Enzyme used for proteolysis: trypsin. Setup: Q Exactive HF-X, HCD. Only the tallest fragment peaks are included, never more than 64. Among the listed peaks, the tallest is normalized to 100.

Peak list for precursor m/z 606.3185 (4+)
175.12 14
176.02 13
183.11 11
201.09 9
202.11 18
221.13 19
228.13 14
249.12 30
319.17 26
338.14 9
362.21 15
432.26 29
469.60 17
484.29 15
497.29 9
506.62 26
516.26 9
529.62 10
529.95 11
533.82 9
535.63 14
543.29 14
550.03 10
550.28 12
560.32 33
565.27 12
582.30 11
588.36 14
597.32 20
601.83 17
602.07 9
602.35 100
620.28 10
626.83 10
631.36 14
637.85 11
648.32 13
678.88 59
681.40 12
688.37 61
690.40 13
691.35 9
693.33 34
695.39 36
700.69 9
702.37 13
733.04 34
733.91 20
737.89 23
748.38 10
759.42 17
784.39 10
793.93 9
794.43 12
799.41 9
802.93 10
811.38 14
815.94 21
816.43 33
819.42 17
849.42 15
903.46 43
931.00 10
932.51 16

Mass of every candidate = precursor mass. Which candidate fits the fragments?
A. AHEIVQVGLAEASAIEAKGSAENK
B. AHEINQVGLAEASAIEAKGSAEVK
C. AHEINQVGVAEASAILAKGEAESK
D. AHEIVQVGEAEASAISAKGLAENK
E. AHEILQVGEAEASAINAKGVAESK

Selected: C, AHEINQVGVAEASAILAKGEAESK. The b and y ion matches total 2 for A, 5 for B, 12 for C, 3 for D and 1 for E.

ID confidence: high
Peaks accounted for: 338.14 [b3] | 565.27 [b5] | 620.28 [y6] | 637.85 [y13(2+)] | 693.33 [b6] | 702.37 [y14(2+)] | 737.89 [y15(2+)] | 748.38 [y7] | 815.94 [y17(2+)] | 816.43 [y17(2+) M+1] | 819.42 [y8] | 849.42 [b8] | 932.51 [y9]